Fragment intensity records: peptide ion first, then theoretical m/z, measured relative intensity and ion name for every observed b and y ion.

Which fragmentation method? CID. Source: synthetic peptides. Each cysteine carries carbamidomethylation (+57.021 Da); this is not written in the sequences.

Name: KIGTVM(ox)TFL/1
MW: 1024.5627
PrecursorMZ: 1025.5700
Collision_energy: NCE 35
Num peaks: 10
400.255 2 b4
499.324 17 b5
527.253 4 y4
626.322 2 y5
646.359 13 b6
727.370 1 y6
747.407 20 b7
784.391 5 y7
894.475 100 b8
897.475 27 y8

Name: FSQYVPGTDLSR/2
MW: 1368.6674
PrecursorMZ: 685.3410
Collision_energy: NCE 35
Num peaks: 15
363.166 5 b3
373.196 2 y7++
375.235 1 y3
490.262 2 y4
526.230 12 b4
568.291 4 y10++
591.310 2 y5
611.807 1 y11++
625.298 77 b5
648.331 3 y6
722.351 1 b6
745.384 100 y7
844.452 18 y8
880.420 1 b8
1007.516 14 y9

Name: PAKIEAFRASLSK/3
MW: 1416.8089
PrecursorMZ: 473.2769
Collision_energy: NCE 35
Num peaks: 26
147.113 3 y1
169.097 5 b2
234.145 3 y2
297.192 5 b3
331.203 2 y6++
347.229 1 y3
404.737 3 y7++
410.276 8 b4
434.261 3 y4
440.256 13 y8++
457.266 4 b8++
492.785 1 b9++
504.777 12 y9++
505.298 10 y5
536.301 3 b10++
539.319 6 b5
561.319 76 y10++
592.843 9 b11++
610.356 2 b6
625.367 100 y11++
636.359 31 b12++
661.399 64 y6
808.468 1 y7
879.505 3 y8
1008.547 2 y9
1121.631 1 y10

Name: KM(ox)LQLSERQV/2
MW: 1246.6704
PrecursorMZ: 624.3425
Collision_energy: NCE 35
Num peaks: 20
246.145 4 y2
276.138 12 b2
389.222 15 b3
402.246 42 y3
486.777 3 y8++
501.774 30 b8++
517.280 6 b4
531.289 30 y4
560.295 27 y9++
565.803 49 b9++
618.321 57 y5
630.364 4 b5
717.396 4 b6
731.405 72 y6
846.439 21 b7
859.463 58 y7
972.547 100 y8
1002.540 12 b8
1119.583 76 y9
1130.599 1 b9

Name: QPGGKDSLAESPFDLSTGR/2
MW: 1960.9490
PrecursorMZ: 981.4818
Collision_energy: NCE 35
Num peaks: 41
333.188 1 y3
340.162 1 b4
420.220 12 y4
468.257 4 b5
492.243 4 b10++
533.304 100 y5
554.767 5 y10++
584.286 3 b12++
590.286 5 y11++
648.331 10 y6
657.820 3 b13++
670.315 6 b7
690.344 4 y13++
715.333 8 b14++
747.857 21 y14++
783.400 18 b8
795.400 9 y7
811.905 5 y15++
815.391 13 b16++
840.415 13 y16++
854.437 10 b9
868.926 100 y17++
892.452 41 y8
894.426 17 b18++
917.453 82 y18++
979.484 9 y9
983.479 3 b10
1070.511 14 b11
1108.527 23 y10
1167.564 1 b12
1179.564 49 y11
1292.648 6 y12
1314.632 3 b13
1379.680 60 y13
1429.659 15 b14
1494.707 23 y14
1542.743 3 b15
1629.776 3 b16
1736.845 4 y17
1787.845 6 b18
1833.898 4 y18

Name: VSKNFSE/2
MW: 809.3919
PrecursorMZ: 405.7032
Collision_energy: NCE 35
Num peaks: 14
148.060 29 y1
187.108 36 b2
235.092 18 y2
312.653 55 y5++
315.203 4 b3
332.177 9 b6++
356.169 3 y6++
382.161 8 y3
429.246 4 b4
496.204 5 y4
576.314 17 b5
624.299 100 y5
663.346 51 b6
711.331 100 y6

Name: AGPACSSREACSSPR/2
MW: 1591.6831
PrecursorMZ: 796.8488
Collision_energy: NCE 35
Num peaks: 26
272.172 5 y2
359.204 4 y3
446.236 6 y4
457.186 3 b5
458.701 2 b9++
481.727 1 y8++
525.243 2 y9++
544.218 1 b6
568.759 7 y10++
574.235 2 b11++
606.266 7 y5
617.751 2 b12++
631.250 1 b7
648.775 4 y11++
677.304 26 y6
732.820 14 y13++
761.330 9 y14++
787.352 100 b8
806.346 13 y7
916.394 17 b9
987.431 9 b10
1136.511 2 y10
1147.462 5 b11
1234.494 5 b12
1321.526 22 b13
1418.579 4 b14

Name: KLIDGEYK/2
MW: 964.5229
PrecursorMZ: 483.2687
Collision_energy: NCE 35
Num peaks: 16
147.113 3 y1
242.186 7 b2
248.624 5 y4++
310.176 100 y2
355.270 9 b3
362.679 2 y6++
410.216 4 b7++
419.221 2 y7++
439.219 10 y3
470.297 28 b4
496.240 33 y4
611.267 27 y5
656.361 85 b6
724.351 78 y6
819.425 14 b7
837.435 86 y7

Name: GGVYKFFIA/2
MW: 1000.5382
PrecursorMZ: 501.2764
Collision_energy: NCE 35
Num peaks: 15
203.139 6 y2
214.119 5 b3
326.676 1 b6++
350.207 2 y3
377.182 9 b4
400.211 5 b7++
444.255 9 y7++
456.753 100 b8++
472.766 1 y8++
505.277 2 b5
625.371 9 y5
652.345 3 b6
788.434 21 y6
799.414 29 b7
912.498 26 b8

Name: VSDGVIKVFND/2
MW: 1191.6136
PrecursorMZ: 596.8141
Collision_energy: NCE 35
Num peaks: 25
187.108 4 b2
248.088 12 y2
302.135 5 b3
359.156 15 b4
368.205 1 y6++
395.156 14 y3
417.740 1 y7++
446.250 2 y8++
458.225 34 b5
473.274 6 b9++
494.225 14 y4
503.764 7 y9++
530.295 24 b10++
547.280 24 y10++
571.309 41 b6
622.320 43 y5
699.404 14 b7
735.404 100 y6
798.472 25 b8
834.472 9 y7
891.493 13 y8
945.540 30 b9
1006.520 23 y9
1059.583 2 b10
1093.552 5 y10